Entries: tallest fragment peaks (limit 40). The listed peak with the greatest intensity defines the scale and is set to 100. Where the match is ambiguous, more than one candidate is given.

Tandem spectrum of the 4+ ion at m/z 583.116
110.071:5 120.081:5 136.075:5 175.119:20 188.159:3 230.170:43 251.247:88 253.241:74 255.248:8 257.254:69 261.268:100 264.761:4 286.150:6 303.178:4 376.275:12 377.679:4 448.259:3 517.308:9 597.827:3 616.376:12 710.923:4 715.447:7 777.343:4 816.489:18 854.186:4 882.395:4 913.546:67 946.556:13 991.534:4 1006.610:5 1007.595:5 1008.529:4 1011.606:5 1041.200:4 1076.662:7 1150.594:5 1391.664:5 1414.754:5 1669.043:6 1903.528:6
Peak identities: 175.12 y(1) +R, 303.18 y(2) +Q, 517.31 y(4) +TI, 616.38 y(5) +V, 715.45 y(6) +V, 816.49 y(7) +T, 913.55 y(8) +P, 946.56 b(4), 286.15 y(2)-17, 230.17 tag ion
Rank 1: (tmt)-K(tmt)TEEIK(tmt)PTVVTIQR (prob. 99%)
Calculated mass: 2328.4349 Da
Intensity explained: 30%
Cleavages seen: 8 of 13
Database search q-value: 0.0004
Source protein: DUF4590 domain-containing protein (MGAL_10B080377, A0A8B6GM98)
Species: Mytilus galloprovincialis
Observed mass: 2328.435 Da
Residues whose order the peaks leave open: K1-E4, I5-K6, T11-I12

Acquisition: Sample from Mytilus galloprovincialis. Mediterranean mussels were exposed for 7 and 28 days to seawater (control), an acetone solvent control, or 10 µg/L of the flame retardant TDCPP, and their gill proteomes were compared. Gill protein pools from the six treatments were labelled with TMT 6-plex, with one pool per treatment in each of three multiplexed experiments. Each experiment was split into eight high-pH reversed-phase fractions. Peptides were produced with trypsin as the protease. The mass spectrometer was LTQ Orbitrap Elite.